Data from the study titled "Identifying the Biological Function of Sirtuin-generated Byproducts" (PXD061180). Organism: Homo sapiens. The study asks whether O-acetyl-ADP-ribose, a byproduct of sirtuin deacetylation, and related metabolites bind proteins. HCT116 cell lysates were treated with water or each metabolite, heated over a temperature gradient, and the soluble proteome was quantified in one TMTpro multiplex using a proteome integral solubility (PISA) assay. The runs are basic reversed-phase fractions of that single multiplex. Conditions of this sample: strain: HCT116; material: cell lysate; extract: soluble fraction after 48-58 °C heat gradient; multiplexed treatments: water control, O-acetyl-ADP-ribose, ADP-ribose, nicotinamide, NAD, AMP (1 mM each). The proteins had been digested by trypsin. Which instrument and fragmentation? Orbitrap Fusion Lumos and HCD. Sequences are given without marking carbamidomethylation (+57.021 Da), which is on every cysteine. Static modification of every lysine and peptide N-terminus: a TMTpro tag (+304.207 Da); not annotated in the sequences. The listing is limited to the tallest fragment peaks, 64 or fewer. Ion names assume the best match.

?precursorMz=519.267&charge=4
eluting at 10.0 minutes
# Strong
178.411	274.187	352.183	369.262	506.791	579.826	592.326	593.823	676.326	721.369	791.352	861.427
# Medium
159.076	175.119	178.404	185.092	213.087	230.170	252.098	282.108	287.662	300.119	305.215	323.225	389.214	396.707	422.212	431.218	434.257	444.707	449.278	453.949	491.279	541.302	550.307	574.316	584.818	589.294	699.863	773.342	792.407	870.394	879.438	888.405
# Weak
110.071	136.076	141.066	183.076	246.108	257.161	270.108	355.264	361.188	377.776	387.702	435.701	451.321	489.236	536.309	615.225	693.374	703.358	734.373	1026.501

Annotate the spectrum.
175.119	y(1)+
274.187	y(2)+
389.214	y(3)+
589.294	y(5)+
676.326	y(6)+
791.352	y(7)+
888.405	y(8)+
444.707	y(8)++
369.262	b(1)++
449.278	b(2)++
506.791	b(3)++
550.307	b(4)++
593.823	b(5)++
699.863	b(7)++
257.161	y(2)-NH3+
773.342	y(7)-H2O+
870.394	y(8)-H2O+
435.701	y(8)-H2O++
541.302	b(4)-H2O++
584.818	b(5)-H2O++
734.373	b(8)-H2O++
141.066	SA-H2O internal
159.076	SA internal
185.092	SP internal
213.087	PD internal
282.108	SPD-H2O internal
300.119	SPD internal
615.225	PDSAED internal
305.215	whole tag

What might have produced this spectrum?
KCDSSPDSAEDVR
Posterior probability: 0.99

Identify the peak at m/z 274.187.
The peak at m/z 274.187 comes from y(2)+, that is, the last 2 residues (VR), charge 1+.

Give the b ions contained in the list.
b1, b2, b3, b4, b5 and b7.

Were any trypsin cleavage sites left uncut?
No cut occurred after K1, so the count is 1.